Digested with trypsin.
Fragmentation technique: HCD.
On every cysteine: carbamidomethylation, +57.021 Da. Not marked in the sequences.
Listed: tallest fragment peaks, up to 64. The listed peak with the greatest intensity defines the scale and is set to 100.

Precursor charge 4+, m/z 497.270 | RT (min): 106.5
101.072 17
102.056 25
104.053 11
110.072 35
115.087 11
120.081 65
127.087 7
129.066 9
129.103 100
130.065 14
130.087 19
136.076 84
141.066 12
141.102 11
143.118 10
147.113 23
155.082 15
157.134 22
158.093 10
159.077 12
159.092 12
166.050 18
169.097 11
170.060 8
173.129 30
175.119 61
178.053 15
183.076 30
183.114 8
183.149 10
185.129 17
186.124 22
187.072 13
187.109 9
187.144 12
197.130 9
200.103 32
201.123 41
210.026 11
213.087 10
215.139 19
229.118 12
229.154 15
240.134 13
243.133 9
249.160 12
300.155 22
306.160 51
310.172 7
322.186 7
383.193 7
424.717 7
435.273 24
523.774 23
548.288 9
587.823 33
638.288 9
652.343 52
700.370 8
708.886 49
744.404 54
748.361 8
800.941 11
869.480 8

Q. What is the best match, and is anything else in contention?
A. AQADLALEKAARAELEMR
Confidence: 90%

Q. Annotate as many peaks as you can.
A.
175.119 y1
306.160 y2
548.288 y4
748.361 y6
523.774 y9(2+)
587.823 y10(2+)
652.343 y11(2+)
708.886 y12(2+)
744.404 y13(2+)
800.941 y14(2+)
200.103 b2
158.093 y1-NH3
700.370 y12-NH3(2+)
183.076 b2-NH3
300.155 internal ADL
101.072 imm. Q
102.056 imm. E
104.053 imm. M